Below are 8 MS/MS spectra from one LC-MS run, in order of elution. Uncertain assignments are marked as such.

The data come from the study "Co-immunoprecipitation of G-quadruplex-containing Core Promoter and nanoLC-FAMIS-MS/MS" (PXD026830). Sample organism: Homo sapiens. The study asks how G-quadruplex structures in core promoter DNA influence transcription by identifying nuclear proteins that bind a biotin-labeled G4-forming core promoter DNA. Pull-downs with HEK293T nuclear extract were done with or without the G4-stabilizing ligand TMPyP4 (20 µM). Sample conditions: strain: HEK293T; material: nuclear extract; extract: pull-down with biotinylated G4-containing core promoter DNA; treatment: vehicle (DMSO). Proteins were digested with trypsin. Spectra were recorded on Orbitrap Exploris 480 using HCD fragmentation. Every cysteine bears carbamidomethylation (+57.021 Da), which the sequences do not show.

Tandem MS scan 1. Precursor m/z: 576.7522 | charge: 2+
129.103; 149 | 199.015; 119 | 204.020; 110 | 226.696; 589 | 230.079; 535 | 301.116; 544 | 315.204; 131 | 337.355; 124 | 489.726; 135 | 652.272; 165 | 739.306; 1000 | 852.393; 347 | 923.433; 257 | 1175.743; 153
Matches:
* NDALSECTSR (prob. 90%)
Species: Homo sapiens
Peaks accounted for: 739.31 y6, 301.12 b3, 230.08 b2, 852.39 y7, 923.43 y8, 652.27 y5

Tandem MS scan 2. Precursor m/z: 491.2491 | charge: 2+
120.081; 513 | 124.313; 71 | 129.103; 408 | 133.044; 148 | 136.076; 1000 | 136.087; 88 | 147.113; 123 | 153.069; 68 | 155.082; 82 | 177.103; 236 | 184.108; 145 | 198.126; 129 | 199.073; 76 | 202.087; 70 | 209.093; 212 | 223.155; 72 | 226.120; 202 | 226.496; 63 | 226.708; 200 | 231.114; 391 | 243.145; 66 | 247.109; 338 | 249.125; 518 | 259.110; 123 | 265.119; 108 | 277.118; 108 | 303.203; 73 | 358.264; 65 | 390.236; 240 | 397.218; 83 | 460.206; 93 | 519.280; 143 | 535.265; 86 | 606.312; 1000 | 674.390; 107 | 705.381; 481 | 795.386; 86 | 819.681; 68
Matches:
* EFVSESGVK (prob. 99%)
Species: Homo sapiens
Peaks accounted for: 606.31 y6, 249.13 a2, 120.08 Imm-F, 705.38 y7, 129.10 y1-H2O, 390.24 y4, 519.28 y5, 147.11 y1, 259.11 b2-H2O, 277.12 b2, 303.20 y3

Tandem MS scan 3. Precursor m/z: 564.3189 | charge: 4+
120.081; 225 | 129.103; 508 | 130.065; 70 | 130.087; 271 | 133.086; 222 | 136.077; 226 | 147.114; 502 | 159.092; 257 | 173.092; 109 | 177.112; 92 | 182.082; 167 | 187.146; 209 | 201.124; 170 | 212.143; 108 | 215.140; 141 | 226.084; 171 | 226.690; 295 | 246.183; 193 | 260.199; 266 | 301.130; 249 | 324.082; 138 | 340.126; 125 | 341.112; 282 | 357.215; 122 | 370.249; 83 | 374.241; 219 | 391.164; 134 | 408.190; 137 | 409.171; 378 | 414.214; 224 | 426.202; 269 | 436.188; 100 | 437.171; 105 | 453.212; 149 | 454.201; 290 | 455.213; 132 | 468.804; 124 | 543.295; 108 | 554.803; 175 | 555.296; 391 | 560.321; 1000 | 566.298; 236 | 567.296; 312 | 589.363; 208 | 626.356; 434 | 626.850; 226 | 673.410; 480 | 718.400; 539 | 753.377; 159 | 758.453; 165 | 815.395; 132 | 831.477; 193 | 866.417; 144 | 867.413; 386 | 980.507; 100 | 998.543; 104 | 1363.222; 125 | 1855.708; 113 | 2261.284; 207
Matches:
* KLQKPVEIAEDATLEETLVK (prob. 90%)
Species: Homo sapiens
Peaks accounted for: 560.32 b10-NH3^2, 718.40 y6, 129.10 y1-H2O, 147.11 y1, 626.36 b11^2, 130.09 y1-NH3, 589.36 y5, 246.18 y2, 831.48 y7, 468.80 b8^2, 998.54 y18-NH3^2, 177.11 b3-NH3^2, 370.25 b3

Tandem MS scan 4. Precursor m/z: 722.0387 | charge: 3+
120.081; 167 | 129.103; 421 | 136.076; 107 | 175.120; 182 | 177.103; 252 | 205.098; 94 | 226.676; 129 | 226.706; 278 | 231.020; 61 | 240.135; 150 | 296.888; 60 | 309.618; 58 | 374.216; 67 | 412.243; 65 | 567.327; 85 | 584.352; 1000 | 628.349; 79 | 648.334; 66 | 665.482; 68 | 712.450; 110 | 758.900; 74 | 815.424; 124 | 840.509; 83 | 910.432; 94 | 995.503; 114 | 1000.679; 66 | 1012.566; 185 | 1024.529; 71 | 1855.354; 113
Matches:
* GFSDKLDFLEGDQKPLAQR (prob. 99%)
Species: Homo sapiens
Peaks accounted for: 584.35 y5, 177.10 a2, 1012.57 y9, 175.12 y1, 120.08 Imm-F, 995.50 b18^2, 712.45 y6, 205.10 b2, 910.43 b8, 567.33 y5-NH3, 840.51 y7, 758.90 y13^2, 374.22 y3, 648.33 b6, 412.24 y7-NH3^2

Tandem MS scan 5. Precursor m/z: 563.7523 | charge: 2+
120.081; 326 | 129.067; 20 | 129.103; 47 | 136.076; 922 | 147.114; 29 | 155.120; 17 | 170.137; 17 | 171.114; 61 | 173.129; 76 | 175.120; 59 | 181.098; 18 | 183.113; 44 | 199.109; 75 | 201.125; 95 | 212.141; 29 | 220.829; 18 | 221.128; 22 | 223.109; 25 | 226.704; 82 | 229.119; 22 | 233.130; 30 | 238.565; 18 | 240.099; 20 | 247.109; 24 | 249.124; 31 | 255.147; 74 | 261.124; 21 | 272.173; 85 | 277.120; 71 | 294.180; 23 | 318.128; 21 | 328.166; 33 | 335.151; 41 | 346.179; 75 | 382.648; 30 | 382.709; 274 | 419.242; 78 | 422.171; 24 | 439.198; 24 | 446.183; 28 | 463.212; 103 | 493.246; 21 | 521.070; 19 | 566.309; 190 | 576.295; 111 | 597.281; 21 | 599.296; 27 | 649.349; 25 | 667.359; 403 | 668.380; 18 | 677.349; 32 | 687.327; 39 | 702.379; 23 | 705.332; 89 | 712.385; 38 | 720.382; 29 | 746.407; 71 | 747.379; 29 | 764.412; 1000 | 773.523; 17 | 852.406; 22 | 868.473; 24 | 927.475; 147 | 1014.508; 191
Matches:
* (-17.03)-QYFELQCR (prob. 99%)
Species: Homo sapiens
Peaks accounted for: 136.08 Imm-Y, 120.08 Imm-F, 576.30 y4, 463.21 y3, 705.33 y5, 175.12 y1, 335.15 y2, 687.33 y5-H2O, 446.18 y3-NH3, 422.17 b3, 247.11 a2, 852.41 y6, 318.13 y2-NH3
Likely also present: LSYPTFFPR (2+), giving 201.13 b2, 272.17 y2, 419.24 y3, 566.31 y4, 667.36 y5, 764.41 y6, 927.48 y7, 1014.51 y8

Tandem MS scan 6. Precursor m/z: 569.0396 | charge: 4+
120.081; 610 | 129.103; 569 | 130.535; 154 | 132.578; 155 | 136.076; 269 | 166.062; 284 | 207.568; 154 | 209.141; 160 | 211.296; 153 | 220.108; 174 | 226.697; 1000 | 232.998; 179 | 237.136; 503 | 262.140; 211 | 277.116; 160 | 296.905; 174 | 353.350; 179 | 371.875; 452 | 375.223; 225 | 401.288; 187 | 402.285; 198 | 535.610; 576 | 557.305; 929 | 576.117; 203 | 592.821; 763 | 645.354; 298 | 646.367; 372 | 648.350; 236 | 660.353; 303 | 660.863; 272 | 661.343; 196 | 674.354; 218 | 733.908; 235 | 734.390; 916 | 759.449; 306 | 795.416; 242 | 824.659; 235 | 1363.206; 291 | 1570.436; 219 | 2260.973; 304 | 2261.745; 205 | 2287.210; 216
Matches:
* RPMHILLHDAYMFCIIDK (prob. 90%)
Species: Homo sapiens
Peaks accounted for: 557.31 b9^2, 592.82 b10^2, 120.08 Imm-F, 129.10 y1-H2O, 237.14 b2-NH3, 371.88 b9^3, 136.08 Imm-Y, 795.42 y6, 648.35 y5, 375.22 y3, 674.35 b11^2, 262.14 y2

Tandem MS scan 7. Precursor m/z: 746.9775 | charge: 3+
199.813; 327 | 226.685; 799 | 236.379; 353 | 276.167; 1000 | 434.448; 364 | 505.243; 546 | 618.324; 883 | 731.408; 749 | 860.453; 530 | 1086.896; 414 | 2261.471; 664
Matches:
* EEGSDIEDEDMEELLNDTR (prob. 90%)
Species: Homo sapiens
Peaks accounted for: 276.17 y2, 618.32 y5, 731.41 y6, 505.24 y4, 860.45 y7

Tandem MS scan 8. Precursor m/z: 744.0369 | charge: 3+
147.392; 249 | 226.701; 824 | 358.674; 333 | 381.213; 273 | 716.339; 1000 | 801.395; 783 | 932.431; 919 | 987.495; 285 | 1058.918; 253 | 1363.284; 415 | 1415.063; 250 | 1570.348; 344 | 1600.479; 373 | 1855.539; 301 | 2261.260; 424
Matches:
* RAVFPDDMPTLSALPWEER (prob. 60%)
* anything else (prob. 40%)
Peaks accounted for: 716.34 y5, 932.43 b8, 801.40 b7, 358.67 y5^2, 987.50 y8